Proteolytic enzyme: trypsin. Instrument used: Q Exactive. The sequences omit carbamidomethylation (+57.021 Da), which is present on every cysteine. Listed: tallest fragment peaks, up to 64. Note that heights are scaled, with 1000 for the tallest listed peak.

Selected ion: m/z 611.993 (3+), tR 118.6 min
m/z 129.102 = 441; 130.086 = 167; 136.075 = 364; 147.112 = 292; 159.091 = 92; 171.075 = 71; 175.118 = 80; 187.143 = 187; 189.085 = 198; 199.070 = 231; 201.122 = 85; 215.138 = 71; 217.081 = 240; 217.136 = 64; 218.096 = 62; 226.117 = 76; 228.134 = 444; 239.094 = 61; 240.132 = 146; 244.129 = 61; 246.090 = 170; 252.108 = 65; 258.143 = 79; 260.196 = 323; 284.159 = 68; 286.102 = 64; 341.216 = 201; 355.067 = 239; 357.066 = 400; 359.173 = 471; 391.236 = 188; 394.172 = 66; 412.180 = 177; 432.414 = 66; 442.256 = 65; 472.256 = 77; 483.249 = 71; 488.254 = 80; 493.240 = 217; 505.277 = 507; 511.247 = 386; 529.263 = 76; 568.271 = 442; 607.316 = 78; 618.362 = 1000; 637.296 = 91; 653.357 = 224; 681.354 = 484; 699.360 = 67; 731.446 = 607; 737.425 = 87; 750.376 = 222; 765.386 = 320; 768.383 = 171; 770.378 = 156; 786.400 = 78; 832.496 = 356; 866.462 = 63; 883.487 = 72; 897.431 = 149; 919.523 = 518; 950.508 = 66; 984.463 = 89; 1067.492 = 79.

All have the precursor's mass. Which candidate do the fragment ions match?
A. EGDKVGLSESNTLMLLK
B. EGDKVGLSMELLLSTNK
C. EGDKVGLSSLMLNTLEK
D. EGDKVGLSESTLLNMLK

D: EGDKVGLSESTLLNMLK.

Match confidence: high, 99%
Ion assignments:
147.112: y1
260.196: y2
391.236: y3
505.277: y4
618.362: y5
731.446: y6
832.496: y7
919.523: y8
653.357: y12(2+)
529.263: b5
699.360: b7
786.400: b8
129.102: y1-H2O
130.086: y1-NH3
488.254: y4-NH3
412.180: b4-H2O
511.247: b5-H2O
568.271: b6-H2O
681.354: b7-H2O
768.383: b8-H2O
897.431: b9-H2O
984.463: b10-H2O
171.075: int. ST-H2O
187.143: int. TL-CO
189.085: int. ST
199.070: int. SE-H2O
201.122: int. LS
215.138: int. TL
217.081: int. SE
218.096: int. NM-CO
228.134: int. LN
240.132: int. GLS-H2O
244.129: int. DK
246.090: int. NM
258.143: int. GLS
341.216: int. LLN
359.173: int. LNM
472.256: int. LLNM